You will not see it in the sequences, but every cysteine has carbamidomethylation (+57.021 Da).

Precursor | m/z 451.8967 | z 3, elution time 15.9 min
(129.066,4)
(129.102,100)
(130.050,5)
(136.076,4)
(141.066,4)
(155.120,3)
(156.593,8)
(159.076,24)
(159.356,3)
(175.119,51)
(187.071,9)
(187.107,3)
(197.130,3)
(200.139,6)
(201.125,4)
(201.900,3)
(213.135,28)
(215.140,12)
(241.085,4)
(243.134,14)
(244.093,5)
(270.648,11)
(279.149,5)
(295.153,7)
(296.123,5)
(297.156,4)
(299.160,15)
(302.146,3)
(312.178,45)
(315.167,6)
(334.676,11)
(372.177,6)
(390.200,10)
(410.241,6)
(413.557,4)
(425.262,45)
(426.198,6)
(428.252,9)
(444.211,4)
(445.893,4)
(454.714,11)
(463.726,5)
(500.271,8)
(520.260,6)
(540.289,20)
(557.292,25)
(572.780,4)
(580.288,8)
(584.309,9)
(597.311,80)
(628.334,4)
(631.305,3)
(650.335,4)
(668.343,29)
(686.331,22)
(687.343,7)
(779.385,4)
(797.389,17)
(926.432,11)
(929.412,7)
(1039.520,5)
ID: DAKLEEAGDLHR [0.99]
Modifications: none
Chemical formula: C56H92N18O21
Precursor mass error: -0.1 ppm
Share of listed intensity explained: 77%
Backbone bonds with an ion: 11 of 11
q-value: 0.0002
Measured neutral mass: 1352.668 Da
Stretches of unproven order: none
Assignments: 175.12 -> y1, 312.18 -> y2, 156.59 -> y2++, 425.26 -> y3, 213.14 -> y3++, 540.29 -> y4, 270.65 -> y4++, 597.31 -> y5, 299.16 -> y5++, 668.34 -> y6, 334.68 -> y6++, 797.39 -> y7, 926.43 -> y8, 463.73 -> y8++, 1039.52 -> y9, 520.26 -> y9++, 584.31 -> y10++, 413.56 -> y11+++, 187.07 -> b2, 315.17 -> b3, 428.25 -> b4, 557.29 -> b5, 279.15 -> b5++, 686.33 -> b6, 929.41 -> b9, 295.15 -> y2-NH3, 580.29 -> y5-NH3, 650.34 -> y6-H2O, 779.39 -> y7-H2O, 454.71 -> y8-H2O++, 297.16 -> b3-H2O, 410.24 -> b4-H2O, 159.08 -> a2, 445.89 -> precursor-H2O+++, 129.07 -> internal AG, 200.14 -> internal AK, 215.14 -> internal LE-CO, 243.13 -> internal LE, 244.09 -> internal AGD, 372.18 -> internal LEE, 500.27 -> internal KLEE

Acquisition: Proteins were cut into peptides with trypsin. The spectra were recorded on Q Exactive HF.